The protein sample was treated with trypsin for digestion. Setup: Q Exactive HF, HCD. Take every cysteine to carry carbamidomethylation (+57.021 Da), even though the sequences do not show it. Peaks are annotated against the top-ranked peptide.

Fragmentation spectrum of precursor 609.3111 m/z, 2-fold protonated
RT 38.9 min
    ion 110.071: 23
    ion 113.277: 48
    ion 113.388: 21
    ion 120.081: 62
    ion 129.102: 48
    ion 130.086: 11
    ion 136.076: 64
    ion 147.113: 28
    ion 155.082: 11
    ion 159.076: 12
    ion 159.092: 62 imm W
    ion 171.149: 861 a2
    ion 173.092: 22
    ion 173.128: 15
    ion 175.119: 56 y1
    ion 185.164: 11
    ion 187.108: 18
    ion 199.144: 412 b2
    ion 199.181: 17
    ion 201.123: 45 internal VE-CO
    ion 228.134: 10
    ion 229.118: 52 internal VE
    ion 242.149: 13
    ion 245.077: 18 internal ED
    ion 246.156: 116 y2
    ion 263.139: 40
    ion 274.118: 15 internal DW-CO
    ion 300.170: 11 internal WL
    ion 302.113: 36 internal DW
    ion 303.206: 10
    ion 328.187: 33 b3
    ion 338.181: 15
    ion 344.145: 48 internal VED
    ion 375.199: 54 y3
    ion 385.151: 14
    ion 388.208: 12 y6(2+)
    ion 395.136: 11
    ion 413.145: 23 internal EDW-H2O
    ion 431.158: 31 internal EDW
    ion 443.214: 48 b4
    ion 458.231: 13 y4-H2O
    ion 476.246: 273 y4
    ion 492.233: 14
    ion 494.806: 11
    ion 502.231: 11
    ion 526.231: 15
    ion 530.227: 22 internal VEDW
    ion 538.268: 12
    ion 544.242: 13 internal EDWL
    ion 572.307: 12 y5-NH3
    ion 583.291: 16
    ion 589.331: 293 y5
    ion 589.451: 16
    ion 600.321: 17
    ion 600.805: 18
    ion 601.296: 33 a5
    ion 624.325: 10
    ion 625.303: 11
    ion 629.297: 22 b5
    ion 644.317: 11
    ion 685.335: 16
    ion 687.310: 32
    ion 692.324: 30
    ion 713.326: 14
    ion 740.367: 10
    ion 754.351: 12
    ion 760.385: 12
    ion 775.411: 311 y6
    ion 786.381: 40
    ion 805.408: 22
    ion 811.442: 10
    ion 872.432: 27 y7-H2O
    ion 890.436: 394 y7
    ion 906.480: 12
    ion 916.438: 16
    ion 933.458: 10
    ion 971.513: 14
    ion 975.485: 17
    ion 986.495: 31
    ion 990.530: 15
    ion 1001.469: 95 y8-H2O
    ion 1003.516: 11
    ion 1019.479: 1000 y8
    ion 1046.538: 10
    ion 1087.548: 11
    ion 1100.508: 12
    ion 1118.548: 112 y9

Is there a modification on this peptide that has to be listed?
Nope.

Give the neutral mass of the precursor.
1216.608 Da, obtained as 2 × (m/z − 1.00728).

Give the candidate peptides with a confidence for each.
#1 VVEDWLTEAR - very high

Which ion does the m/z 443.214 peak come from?
It is b4 at m/z 443.214: the first 4 residues (VVED), charge 1+.